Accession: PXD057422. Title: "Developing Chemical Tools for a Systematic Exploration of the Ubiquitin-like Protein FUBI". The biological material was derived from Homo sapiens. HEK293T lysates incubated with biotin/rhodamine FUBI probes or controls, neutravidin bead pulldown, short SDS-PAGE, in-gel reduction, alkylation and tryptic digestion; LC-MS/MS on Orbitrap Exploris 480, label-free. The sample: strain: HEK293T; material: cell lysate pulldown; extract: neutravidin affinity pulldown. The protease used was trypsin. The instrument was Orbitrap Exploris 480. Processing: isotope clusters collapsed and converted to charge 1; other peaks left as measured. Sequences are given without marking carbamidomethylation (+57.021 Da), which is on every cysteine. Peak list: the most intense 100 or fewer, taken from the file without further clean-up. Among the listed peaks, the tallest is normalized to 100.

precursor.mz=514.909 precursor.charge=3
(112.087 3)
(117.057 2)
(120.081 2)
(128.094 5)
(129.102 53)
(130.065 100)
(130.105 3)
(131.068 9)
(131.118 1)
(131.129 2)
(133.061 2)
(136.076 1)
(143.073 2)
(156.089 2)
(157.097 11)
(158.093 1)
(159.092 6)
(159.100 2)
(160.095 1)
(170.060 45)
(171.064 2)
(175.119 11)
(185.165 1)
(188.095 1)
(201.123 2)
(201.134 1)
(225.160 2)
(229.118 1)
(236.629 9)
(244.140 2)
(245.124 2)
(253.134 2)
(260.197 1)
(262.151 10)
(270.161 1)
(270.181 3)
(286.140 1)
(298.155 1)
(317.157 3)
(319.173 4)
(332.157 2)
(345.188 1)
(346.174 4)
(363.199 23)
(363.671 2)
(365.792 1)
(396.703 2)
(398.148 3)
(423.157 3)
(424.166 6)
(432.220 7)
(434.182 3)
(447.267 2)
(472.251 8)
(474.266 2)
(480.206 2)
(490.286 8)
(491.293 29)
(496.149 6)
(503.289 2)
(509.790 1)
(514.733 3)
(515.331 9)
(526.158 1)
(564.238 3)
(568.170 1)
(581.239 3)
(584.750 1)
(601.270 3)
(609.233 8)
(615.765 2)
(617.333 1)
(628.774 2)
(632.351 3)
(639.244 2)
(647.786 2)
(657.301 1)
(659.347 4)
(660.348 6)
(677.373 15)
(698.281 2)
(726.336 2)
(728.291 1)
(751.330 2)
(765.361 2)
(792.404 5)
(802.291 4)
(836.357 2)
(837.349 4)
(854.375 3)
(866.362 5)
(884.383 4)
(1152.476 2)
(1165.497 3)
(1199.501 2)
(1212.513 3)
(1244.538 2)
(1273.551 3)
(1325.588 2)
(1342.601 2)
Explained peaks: y(1) +R (175.12), y(2) +S (262.15), y(3) +T (363.20), y(4) +K (491.29), y(5) +W (677.37), y(6) +D (792.40), y(6)²⁺ (396.70), y(8)²⁺ +IL (509.79), b(2) +GV (157.10), b(3) +I (270.18), y(1)-NH3 (158.09), y(2)-H2O (244.14), y(2)-NH3 (245.12), y(3)-H2O (345.19), y(3)-NH3 (346.17), y(4)-NH3 (474.27), y(5)-NH3 (660.35), y(9)-H2O²⁺ (584.75), a(2) (129.10), R-NH3 immonium (112.09), W immonium (159.09), a(2) 13C (130.11), W immonium 13C (160.10)
Best hit: GVISDILDWKTSR with an iron(III) ion in place of three protons (+52.911 Da) (unlocalised)
Estimated probability: 0.90
Protein: Acetyl-CoA carboxylase 1 (ACACA, Q13085)